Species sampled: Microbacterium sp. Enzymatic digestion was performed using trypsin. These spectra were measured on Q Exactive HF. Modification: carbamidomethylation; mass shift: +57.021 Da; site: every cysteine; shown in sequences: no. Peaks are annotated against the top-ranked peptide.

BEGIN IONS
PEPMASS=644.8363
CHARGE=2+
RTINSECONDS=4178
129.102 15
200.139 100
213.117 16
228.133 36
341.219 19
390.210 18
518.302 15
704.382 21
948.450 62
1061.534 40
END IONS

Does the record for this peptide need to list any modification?
No, none.

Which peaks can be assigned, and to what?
{"y4": 390.210, "y5 +K": 518.302, "y6 +W": 704.382, "y8 +DE": 948.450, "y9 +L": 1061.534, "b2 +NL": 228.133, "b3 +L": 341.219, "a2": 200.139}

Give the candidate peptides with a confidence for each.
NLLDEWKASGR
Confidence: secure
Runners-up: none found

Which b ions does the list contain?
b2 and b3.

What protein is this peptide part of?
DUF349 domain-containing protein (PWF71_08000, A0AAJ6ARF9, Microbacterium maritypicum), residues 276 to 286; it is shared, with other genes numbering 2.

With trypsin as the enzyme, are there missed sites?
Uncut after K7; total 1.

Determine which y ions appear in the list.
y4, y5, y6, y8 and y9.